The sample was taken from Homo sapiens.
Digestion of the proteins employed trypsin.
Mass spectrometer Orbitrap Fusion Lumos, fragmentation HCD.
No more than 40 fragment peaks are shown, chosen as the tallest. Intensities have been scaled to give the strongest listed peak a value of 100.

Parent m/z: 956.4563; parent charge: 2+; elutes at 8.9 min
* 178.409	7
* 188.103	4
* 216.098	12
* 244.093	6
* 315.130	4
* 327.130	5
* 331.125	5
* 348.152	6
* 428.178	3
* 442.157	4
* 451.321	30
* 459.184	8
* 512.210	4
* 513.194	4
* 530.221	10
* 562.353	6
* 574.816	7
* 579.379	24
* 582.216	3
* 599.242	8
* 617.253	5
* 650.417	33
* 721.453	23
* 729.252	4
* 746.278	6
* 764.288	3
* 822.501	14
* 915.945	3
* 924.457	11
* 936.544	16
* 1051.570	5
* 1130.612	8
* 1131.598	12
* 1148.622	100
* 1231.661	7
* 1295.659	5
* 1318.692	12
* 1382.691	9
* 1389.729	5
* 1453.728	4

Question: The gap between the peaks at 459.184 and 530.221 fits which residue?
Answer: It works out to 71.037, which fits alanine (A) (residue mass 71.037).

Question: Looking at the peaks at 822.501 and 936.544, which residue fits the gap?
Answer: Between the peaks lies a gap of 114.043, matching asparagine (N), for which the residue mass is 114.043.

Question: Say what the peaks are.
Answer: 451.321: y1 +K(tmtpro); 579.379: y2 +Q; 650.417: y3 +A; 721.453: y4 +A; 822.501: y5 +T; 936.544: y6 +N; 1051.570: y7 +D; 1148.622: y8 +P; 574.816: y8^2+; 1295.659: y9 +M(ox); 1382.691: y10 +S; 1453.728: y11 +A; 216.098: b2 +NT; 331.125: b3 +D; 459.184: b4 +Q; 530.221: b5 +A; 617.253: b6 +S; 764.288: b7 +M(ox); 562.353: y2-17; 1130.612: y8-18; 1131.598: y8-17; 1231.661: y9-64; 1318.692: y10-64; 1389.729: y11-64; 442.157: b4-17; 512.210: b5-18; 513.194: b5-17; 599.242: b6-18; 746.278: b7-18; 188.103: a2; 924.457: precursor-64^2+; 244.093: DQ internal; 315.130: DQA internal; 327.130: PDN internal; 428.178: PDNT internal

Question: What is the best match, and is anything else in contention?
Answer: NTDQASM(ox)PDNTAAQK(tmtpro)
How sure: 99%